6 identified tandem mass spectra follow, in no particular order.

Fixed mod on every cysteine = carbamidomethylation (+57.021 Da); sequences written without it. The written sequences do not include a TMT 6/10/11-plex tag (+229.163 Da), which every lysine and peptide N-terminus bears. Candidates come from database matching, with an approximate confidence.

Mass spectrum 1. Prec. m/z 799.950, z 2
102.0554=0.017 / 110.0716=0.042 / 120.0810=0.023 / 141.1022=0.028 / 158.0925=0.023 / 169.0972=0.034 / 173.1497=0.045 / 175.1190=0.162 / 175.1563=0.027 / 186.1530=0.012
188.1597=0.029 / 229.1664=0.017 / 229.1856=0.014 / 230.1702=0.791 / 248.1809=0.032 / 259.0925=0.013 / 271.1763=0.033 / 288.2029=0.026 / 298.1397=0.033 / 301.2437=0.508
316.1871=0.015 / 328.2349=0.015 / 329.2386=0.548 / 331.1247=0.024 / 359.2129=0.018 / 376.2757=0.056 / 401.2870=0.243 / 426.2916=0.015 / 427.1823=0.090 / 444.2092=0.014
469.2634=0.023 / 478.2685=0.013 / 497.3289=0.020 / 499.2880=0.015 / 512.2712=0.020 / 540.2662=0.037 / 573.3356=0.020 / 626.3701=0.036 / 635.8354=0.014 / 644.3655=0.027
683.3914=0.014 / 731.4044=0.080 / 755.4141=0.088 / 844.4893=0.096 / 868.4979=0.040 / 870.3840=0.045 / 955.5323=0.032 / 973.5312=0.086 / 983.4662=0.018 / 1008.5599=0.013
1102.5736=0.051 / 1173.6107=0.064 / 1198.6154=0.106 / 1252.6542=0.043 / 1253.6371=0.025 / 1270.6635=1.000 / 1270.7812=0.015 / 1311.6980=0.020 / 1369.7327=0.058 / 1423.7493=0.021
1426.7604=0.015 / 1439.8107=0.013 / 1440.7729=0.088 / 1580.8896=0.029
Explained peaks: 175.1190 is y1 +R; 288.2029 is y2 +I; 401.2870 is y3 +I; 573.3356 is y5 +GD; 731.4044 is y7 +SA; 844.4893 is y8 +I; 973.5312 is y9 +E; 1102.5736 is y10 +E; 1173.6107 is y11 +A; 1270.6635 is y12 +P; 635.8354 is y12++; 329.2386 is b1 +V; 426.2916 is b2 +P; 497.3289 is b3 +A; 626.3701 is b4 +E; 755.4141 is b5 +E; 868.4979 is b6 +I; 955.5323 is b7 +S; 1198.6154 is b10 +AGD; 1311.6980 is b11 +I; 158.0925 is y1-NH3; 271.1763 is y2-NH3; 499.2880 is y4-NH3; 478.2685 is y9-H2O++; 1252.6542 is y12-H2O; 1253.6371 is y12-NH3; 1008.5599 is b8-H2O; 301.2437 is a1; 141.1022 is internal PA-CO; 169.0972 is internal PA; 259.0925 is internal EE; 298.1397 is internal PAE; 331.1247 is internal SAGD; 427.1823 is internal PAEE; 540.2662 is internal PAEEI; 102.0554 is imm E; 230.1702 is cleaved tag
Best candidate: VPAEEISAGDIIR
Match probability: 99%
Competing matches: none
Modified residues: only the fixed ones
Chemical formula: C67[13C]4H120N17[15N]O23
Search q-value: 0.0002

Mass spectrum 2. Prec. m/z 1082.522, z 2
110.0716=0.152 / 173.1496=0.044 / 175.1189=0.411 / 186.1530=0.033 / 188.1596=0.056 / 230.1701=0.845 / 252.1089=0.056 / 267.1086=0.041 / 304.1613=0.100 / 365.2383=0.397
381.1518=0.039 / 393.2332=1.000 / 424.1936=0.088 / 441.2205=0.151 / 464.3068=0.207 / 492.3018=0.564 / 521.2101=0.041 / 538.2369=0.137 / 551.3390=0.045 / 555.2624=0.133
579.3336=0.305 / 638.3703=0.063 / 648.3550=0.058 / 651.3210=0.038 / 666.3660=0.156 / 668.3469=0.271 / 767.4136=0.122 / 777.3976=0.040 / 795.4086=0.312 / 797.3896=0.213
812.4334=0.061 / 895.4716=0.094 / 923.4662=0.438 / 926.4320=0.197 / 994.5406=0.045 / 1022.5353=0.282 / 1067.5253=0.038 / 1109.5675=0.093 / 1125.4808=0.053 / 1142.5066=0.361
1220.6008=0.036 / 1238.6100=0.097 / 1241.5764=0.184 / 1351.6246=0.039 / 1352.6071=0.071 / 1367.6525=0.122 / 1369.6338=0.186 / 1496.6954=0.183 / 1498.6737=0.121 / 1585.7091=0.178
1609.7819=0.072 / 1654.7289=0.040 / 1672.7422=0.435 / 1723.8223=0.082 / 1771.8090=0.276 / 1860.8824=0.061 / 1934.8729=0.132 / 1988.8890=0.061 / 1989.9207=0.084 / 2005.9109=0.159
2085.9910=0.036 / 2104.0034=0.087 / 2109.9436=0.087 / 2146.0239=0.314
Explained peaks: 175.1189 is y1 +R; 304.1613 is y2 +E; 441.2205 is y3 +H; 555.2624 is y4 +N; 668.3469 is y5 +I; 797.3896 is y6 +E; 926.4320 is y7 +E; 1142.5066 is y9 +SE; 1241.5764 is y10 +V; 1369.6338 is y11 +Q; 1498.6737 is y12 +E; 1585.7091 is y13 +S; 1672.7422 is y14 +S; 1771.8090 is y15 +V; 393.2332 is b1 +Y; 492.3018 is b2 +V; 579.3336 is b3 +S; 666.3660 is b4 +S; 795.4086 is b5 +E; 923.4662 is b6 +Q; 1022.5353 is b7 +V; 1109.5675 is b8 +S; 1238.6100 is b9 +E; 1367.6525 is b10 +E; 1496.6954 is b11 +E; 1609.7819 is b12 +I; 1723.8223 is b13 +N; 1860.8824 is b14 +H; 1989.9207 is b15 +E; 424.1936 is y3-NH3; 538.2369 is y4-NH3; 651.3210 is y5-NH3; 1125.4808 is y9-NH3; 1351.6246 is y11-H2O; 1352.6071 is y11-NH3; 1654.7289 is y14-H2O; 648.3550 is b4-H2O; 777.3976 is b5-H2O; 1220.6008 is b9-H2O; 365.2383 is a1; 464.3068 is a2; 551.3390 is a3; 638.3703 is a4; 767.4136 is a5; 895.4716 is a6; 994.5406 is a7; 252.1089 is internal NH; 267.1086 is internal HE; 381.1518 is internal NHE; 110.0716 is imm H; 230.1701 is cleaved tag
Best candidate: YVSSEQVSEEEINHER
Match probability: 99%
Competing matches: none
Modified residues: only the fixed ones
Chemical formula: C88[13C]4H143N24[15N]O35
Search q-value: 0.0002

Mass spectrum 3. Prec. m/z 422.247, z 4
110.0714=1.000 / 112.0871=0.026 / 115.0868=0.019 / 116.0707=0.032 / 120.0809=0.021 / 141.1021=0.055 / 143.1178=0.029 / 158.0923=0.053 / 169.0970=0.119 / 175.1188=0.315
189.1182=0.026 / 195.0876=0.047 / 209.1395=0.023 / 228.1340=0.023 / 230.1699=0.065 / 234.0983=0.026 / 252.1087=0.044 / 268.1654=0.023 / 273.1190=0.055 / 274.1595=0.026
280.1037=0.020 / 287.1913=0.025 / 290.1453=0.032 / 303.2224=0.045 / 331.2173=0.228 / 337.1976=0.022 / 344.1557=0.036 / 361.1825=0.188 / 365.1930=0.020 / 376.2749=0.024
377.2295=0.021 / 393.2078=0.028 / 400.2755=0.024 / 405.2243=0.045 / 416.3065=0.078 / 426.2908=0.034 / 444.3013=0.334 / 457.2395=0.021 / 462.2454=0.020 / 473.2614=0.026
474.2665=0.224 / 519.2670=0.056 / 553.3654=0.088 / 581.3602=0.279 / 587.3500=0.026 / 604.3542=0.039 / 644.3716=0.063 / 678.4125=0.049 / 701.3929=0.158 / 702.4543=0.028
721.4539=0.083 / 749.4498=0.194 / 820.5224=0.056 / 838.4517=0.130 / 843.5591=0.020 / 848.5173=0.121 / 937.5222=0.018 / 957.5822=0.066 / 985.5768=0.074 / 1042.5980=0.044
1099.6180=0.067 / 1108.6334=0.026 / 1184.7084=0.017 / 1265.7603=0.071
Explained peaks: 175.1188 is y1 +R; 290.1453 is y2 +D; 361.1825 is y3 +A; 474.2665 is y4 +L; 587.3500 is y5 +I; 644.3716 is y6 +G; 701.3929 is y7 +G; 838.4517 is y8 +H; 937.5222 is y9 +V; 331.2173 is b1 +T; 444.3013 is b2 +L; 581.3602 is b3 +H; 678.4125 is b4 +P; 749.4498 is b5 +A; 848.5173 is b6 +V; 985.5768 is b7 +H; 1042.5980 is b8 +G; 1099.6180 is b9 +G; 158.0923 is y1-NH3; 273.1190 is y2-NH3; 344.1557 is y3-NH3; 457.2395 is y4-NH3; 426.2908 is b2-H2O; 303.2224 is a1; 416.3065 is a2; 553.3654 is a3; 721.4539 is a5; 820.5224 is a6; 957.5822 is a7; 141.1021 is internal PA-CO; 169.0970 is internal PA; 195.0876 is internal HG; 228.1340 is internal GGI; 252.1087 is internal HGG; 268.1654 is internal PAV; 365.1930 is internal AVHG; 405.2243 is internal HPAV; 462.2454 is internal PAVHG; 519.2670 is internal PAVHGG; 110.0714 is imm H; 112.0871 is imm R-NH3; 230.1699 is cleaved tag
Best candidate: TLHPAVHGGILADR
Match probability: 99%
Competing matches: none
Modified residues: only the fixed ones
Chemical formula: C72[13C]4H125N22[15N]O20
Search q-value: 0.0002

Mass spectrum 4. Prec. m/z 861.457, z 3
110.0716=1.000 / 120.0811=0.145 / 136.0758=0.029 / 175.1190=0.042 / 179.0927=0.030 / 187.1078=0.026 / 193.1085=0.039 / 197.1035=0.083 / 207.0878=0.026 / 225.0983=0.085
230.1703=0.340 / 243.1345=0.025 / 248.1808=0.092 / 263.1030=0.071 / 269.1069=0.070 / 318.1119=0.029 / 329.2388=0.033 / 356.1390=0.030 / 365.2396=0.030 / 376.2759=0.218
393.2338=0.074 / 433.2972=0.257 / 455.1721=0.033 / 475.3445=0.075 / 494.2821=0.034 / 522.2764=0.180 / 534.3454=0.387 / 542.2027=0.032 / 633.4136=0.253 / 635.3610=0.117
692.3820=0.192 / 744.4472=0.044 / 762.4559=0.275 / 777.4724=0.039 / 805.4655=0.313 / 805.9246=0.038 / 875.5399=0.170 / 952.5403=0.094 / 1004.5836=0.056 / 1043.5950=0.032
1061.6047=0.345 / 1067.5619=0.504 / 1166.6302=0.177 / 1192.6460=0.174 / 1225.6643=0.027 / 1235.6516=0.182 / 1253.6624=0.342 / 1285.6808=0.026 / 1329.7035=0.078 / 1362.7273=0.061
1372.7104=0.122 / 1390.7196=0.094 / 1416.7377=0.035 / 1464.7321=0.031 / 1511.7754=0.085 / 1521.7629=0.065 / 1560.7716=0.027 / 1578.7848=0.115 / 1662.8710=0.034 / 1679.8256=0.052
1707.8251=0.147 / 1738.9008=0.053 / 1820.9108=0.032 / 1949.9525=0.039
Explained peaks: 376.2759 is y1 +K; 433.2972 is y2 +G; 534.3454 is y3 +T; 633.4136 is y4 +V; 762.4559 is y5 +E; 875.5399 is y6 +I; 1004.5836 is y7 +E; 1061.6047 is y8 +G; 1192.6460 is y9 +M; 1329.7035 is y10 +H; 1416.7377 is y11 +S; 393.2338 is b1 +Y; 522.2764 is b2 +E; 635.3610 is b3 +I; 692.3820 is b4 +G; 805.4655 is b5 +L; 952.5403 is b6 +F; 1067.5619 is b7 +D; 1166.6302 is b8 +V; 1253.6624 is b9 +S; 1390.7196 is b10 +H; 1521.7629 is b11 +M; 1578.7848 is b12 +G; 1707.8251 is b13 +E; 1820.9108 is b14 +I; 1949.9525 is b15 +E; 744.4472 is y5-H2O; 1043.5950 is y8-H2O; 1235.6516 is b9-H2O; 1372.7104 is b10-H2O; 1560.7716 is b12-H2O; 365.2396 is a1; 494.2821 is a2; 777.4724 is a5; 1225.6643 is a9; 1362.7273 is a10; 1679.8256 is a13; 187.1078 is internal VS; 197.1035 is internal SH-CO; 207.0878 is internal SH-H2O; 225.0983 is internal SH; 243.1345 is internal EI; 263.1030 is internal FD; 269.1069 is internal HM; 318.1119 is internal MGE; 356.1390 is internal SHM; 455.1721 is internal HMGE; 110.0716 is imm H; 120.0811 is imm F; 136.0758 is imm Y; 230.1703 is cleaved tag
Best candidate: YEIGLFDVSHMGEIEVTGK
Match probability: 99%
Competing matches: none
Modified residues: only the fixed ones
Chemical formula: C111[13C]8H186N24[15N]2O35S
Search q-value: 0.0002

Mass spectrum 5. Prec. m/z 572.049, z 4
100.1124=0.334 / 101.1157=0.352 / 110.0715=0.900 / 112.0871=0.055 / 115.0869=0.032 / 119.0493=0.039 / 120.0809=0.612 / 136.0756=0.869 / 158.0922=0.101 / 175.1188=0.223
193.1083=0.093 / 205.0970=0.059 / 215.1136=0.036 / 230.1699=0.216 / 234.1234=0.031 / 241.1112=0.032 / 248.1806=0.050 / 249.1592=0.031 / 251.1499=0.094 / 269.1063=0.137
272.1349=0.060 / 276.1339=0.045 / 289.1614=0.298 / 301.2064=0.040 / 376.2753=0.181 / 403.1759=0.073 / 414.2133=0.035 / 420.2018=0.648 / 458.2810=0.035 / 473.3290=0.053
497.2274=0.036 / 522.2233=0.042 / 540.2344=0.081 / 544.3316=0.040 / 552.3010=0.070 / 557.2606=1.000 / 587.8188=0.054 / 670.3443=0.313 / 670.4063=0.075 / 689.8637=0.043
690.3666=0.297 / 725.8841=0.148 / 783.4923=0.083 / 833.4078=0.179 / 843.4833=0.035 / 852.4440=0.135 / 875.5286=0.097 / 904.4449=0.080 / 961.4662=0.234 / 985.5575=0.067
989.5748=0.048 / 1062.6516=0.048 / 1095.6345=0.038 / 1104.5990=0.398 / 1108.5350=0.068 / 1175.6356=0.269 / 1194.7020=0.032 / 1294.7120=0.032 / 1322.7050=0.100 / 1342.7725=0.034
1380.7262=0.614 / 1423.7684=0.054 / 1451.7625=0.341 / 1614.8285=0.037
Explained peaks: 175.1188 is y1 +R; 289.1614 is y3 +GG; 420.2018 is y4 +M; 557.2606 is y5 +H; 670.3443 is y6 +L; 833.4078 is y7 +Y; 904.4449 is y8 +A; 961.4662 is y9 +G; 1108.5350 is y10 +F; 158.0922 is y1-NH3; 215.1136 is y2-NH3; 272.1349 is y3-NH3; 403.1759 is y4-NH3; 540.2344 is y5-NH3; 205.0970 is internal FG; 241.1112 is internal HM-CO; 251.1499 is internal LH; 269.1063 is internal HM; 276.1339 is internal AFG; 414.2133 is internal YLH; 110.0715 is imm H; 112.0871 is imm R-NH3; 120.0809 is imm F; 136.0756 is imm Y; 230.1699 is cleaved tag
Best candidate: TKTDSDAFGAYLHMGGR
Match probability: 99%
Competing matches: none
Modified residues: only the fixed ones
Chemical formula: C94[13C]8H159N25[15N]2O30S
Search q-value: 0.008

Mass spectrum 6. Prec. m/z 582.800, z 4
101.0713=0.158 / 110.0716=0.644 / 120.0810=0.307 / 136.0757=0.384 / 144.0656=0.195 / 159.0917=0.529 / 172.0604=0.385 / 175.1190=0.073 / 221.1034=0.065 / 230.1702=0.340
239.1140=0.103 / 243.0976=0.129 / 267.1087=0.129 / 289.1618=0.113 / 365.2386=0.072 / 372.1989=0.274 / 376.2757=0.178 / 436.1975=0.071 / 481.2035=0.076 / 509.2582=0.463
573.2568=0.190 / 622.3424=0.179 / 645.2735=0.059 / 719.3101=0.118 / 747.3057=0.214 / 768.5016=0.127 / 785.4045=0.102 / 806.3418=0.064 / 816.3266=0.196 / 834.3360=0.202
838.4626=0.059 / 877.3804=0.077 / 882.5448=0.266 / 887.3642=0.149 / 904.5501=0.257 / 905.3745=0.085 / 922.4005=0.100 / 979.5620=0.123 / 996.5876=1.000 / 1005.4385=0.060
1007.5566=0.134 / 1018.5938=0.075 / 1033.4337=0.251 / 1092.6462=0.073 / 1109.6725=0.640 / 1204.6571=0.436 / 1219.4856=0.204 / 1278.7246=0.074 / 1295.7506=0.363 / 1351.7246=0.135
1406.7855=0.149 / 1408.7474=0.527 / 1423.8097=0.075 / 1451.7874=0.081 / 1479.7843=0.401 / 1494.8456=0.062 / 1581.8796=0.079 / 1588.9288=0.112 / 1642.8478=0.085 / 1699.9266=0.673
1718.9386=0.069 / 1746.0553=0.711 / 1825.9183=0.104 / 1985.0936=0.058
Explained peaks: 175.1190 is y1 +R; 289.1618 is y3 +GG; 436.1975 is y4 +M(ox); 573.2568 is y5 +H; 904.5501 is b4; 1018.5938 is b5 +N; 1204.6571 is b7 +DA; 1351.7246 is b8 +F; 1408.7474 is b9 +G; 1479.7843 is b10 +A; 1642.8478 is b11 +Y; 372.1989 is y4-CH4SO; 509.2582 is y5-CH4SO; 622.3424 is y6-CH4SO; 785.4045 is y7-CH4SO; 1451.7874 is a10; 110.0716 is imm H; 120.0810 is imm F; 136.0757 is imm Y; 230.1702 is cleaved tag
Best candidate: TKTDNDAFGAYLHM(ox)GGR
Match probability: 99%
Competing matches: none
Modified residues: oxidation on M14
Chemical formula: C95[13C]8H160N26[15N]2O31S
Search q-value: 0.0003

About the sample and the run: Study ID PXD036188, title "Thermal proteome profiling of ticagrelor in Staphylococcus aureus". The material is from Staphylococcus aureus. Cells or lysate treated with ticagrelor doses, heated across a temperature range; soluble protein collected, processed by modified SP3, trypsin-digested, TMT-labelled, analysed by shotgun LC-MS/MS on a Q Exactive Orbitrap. Enzyme used for proteolysis: trypsin. Mass spectrometer used: Q Exactive.